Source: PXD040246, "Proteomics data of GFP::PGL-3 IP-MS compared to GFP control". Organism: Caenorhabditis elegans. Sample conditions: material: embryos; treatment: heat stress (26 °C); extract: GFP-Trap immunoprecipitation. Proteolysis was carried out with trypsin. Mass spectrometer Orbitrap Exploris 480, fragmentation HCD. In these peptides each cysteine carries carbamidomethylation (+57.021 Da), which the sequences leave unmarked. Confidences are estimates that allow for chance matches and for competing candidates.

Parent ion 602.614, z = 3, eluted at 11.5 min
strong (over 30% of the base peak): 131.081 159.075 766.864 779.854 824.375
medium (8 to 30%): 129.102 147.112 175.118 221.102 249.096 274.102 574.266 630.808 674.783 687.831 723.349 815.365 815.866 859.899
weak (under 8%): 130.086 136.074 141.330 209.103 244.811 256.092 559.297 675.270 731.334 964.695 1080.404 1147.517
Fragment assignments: y1-H2O at 129.102, y1-NH3 at 130.086, a2 at 131.081, y1 at 147.112, b2 at 159.075, b3-H2O at 256.092, b3 at 274.102, y10^2 at 574.266, y11^2 at 630.808, y12^2 at 687.831, y13^2 at 723.349, y14^2 at 766.864, y15-H2O^2 at 815.365, y15-NH3^2 at 815.866, y15^2 at 824.375, y16^2 at 859.899
Peptide candidates:
1. SADSANLNASRDEQAEK [firm]
PTMs: none
Share of listed intensity explained: 74%
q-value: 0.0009
Protein match: Putative folylpolyglutamate synthase (F25B5.6, Q09509)